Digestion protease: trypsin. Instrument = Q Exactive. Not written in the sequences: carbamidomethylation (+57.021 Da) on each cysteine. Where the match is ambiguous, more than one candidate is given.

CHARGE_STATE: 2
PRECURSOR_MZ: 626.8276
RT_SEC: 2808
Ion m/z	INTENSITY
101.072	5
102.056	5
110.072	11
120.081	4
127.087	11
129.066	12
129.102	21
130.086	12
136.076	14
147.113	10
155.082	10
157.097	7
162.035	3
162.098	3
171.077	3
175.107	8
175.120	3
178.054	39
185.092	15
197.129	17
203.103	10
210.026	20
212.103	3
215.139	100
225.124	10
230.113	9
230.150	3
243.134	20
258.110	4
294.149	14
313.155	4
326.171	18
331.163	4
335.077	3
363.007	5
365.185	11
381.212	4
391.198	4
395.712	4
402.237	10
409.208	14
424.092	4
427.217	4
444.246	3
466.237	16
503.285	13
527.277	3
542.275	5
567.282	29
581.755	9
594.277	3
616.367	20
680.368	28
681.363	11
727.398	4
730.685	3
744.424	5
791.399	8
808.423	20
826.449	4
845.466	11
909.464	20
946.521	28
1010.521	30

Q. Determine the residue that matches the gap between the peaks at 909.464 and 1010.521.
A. Measured gap 101.057 versus residue mass 101.048: a match to threonine (T).

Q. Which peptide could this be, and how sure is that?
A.
#1 EITTQLTTAM[Oxidation]K, 99%

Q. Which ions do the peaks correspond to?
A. y1 (147.113), y2 (294.149), y3 (365.185), y4 (466.237), y5 (567.282), y6 (680.368), y7 (808.423), y8 (909.464), y9 (1010.521), b2 (243.134), y1-H2O (129.102), y1-NH3 (130.086), y2-CH4SO (230.150), y4-CH4SO (402.237), y5-CH4SO (503.285), y6-CH4SO (616.367), y7-CH4SO (744.424), y7-NH3 (791.399), y7-H2O²⁺ (395.712), y9-CH4SO (946.521), b2-H2O (225.124), b3-H2O (326.171), b4-H2O (427.217), a1 (102.056), a2 (215.139), internal-TT-CO (175.107), internal-TT-H2O (185.092), internal-TT (203.103), internal-TQ-H2O (212.103), internal-TQ (230.113), internal-TTQ (331.163), internal-ITTQ (444.246), Q immonium (101.072)

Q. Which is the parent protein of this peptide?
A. Alpha-mannosidase (RchiOBHm_Chr2g0176491, A0A2P6S6R7, Rosa chinensis), residues 725 to 735.

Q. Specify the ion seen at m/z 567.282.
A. At m/z 567.282: y5, corresponding to the last 5 residues (TTAMK), charge 1+.

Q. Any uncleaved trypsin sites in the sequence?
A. No, none.

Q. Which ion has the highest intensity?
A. m/z 215.139, ion a2, the first 2 residues (EI), charge 1+, minus CO.